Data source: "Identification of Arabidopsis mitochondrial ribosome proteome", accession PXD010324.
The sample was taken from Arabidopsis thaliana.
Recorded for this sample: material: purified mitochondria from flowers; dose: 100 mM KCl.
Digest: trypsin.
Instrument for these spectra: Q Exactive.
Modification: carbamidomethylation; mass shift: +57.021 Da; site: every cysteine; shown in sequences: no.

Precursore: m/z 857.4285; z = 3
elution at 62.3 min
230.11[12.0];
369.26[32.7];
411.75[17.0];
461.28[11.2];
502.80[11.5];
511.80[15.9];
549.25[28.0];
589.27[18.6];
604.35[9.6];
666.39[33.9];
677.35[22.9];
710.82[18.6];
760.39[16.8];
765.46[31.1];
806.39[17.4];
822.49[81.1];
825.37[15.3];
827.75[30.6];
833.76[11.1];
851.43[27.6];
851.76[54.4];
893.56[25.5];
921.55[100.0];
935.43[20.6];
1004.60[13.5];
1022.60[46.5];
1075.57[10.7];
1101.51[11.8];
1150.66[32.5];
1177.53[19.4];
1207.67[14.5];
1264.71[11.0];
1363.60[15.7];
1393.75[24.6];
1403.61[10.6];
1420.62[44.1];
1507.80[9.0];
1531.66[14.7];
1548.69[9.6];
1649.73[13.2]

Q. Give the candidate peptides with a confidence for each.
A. VIRPAEVGVTQGGENQEEKKESDA
Certainty: 99%

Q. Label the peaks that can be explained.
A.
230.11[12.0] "int TQ";
369.26[32.7] "b3";
411.75[17.0] "b8^2";
461.28[11.2] "b9^2";
502.80[11.5] "b10-18^2";
511.80[15.9] "b10^2";
549.25[28.0] "y5";
589.27[18.6] "y10^2";
604.35[9.6] "b12^2";
666.39[33.9] "b6";
677.35[22.9] "y6";
710.82[18.6] "y13^2";
760.39[16.8] "none";
765.46[31.1] "b7";
806.39[17.4] "y7";
822.49[81.1] "b8";
825.37[15.3] "y15^2";
827.75[30.6] "none";
833.76[11.1] "none";
851.43[27.6] "prec-18^3";
851.76[54.4] "prec-17^3";
893.56[25.5] "a9";
921.55[100.0] "b9";
935.43[20.6] "y8";
1004.60[13.5] "b10-18";
1022.60[46.5] "b10";
1075.57[10.7] "b20^2";
1101.51[11.8] "y21^2";
1150.66[32.5] "b11";
1177.53[19.4] "y10";
1207.67[14.5] "b12";
1264.71[11.0] "b13";
1363.60[15.7] "y12";
1393.75[24.6] "b14";
1403.61[10.6] "y13-17";
1420.62[44.1] "y13";
1507.80[9.0] "b15";
1531.66[14.7] "y14-17";
1548.69[9.6] "y14";
1649.73[13.2] "y15"